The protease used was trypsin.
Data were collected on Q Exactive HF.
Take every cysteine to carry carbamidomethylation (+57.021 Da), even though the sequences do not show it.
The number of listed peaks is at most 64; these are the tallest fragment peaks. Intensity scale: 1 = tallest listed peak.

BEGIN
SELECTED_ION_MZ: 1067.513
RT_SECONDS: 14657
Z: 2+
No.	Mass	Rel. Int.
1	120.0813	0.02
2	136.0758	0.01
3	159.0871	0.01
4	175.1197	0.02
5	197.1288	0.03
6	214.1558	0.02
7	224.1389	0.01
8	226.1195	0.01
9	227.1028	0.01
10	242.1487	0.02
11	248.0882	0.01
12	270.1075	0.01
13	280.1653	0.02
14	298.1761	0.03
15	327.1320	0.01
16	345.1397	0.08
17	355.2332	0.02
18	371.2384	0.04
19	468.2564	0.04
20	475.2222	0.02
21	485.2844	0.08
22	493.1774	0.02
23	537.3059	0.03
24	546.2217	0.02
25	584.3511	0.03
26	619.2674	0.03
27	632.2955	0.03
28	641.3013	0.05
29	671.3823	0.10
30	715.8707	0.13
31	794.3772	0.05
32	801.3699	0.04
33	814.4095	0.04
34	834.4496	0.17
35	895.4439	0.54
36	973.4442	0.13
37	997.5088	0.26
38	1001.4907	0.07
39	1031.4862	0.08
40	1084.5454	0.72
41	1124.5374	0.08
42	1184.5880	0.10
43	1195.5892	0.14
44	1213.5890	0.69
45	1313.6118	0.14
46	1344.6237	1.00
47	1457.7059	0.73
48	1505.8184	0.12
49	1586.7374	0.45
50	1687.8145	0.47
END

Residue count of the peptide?
Number of residues: 18.

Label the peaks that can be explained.
y11 = 1344.6237; y12 = 1457.7059; y9 = 1084.5454; y10 = 1213.5890; y14 = 1687.8145; y13 = 1586.7374; y8 = 997.5088; y7 = 834.4496; y10-H2O = 1195.5892; y6 = 671.3823; y4 = 485.2844; y4-NH3 = 468.2564; y3 = 371.2384; b3-H2O = 298.1761; y5 = 584.3511; b2-H2O = 197.1288; y1 = 175.1197; int. MTEL = 475.2222; int. YY = 327.1320; Imm-Y = 136.0758

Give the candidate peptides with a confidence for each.
LTTMTELMESYYSVNPVR
Certainty: very high, 99%

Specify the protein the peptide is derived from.
CCR4-Not complex component, Not1 domain-containing protein, conserved (BN1205_084550, A0A0F7V4D2, Toxoplasma gondii), residues 1808 to 1825; the same sequence is also encoded elsewhere (other genes: 1).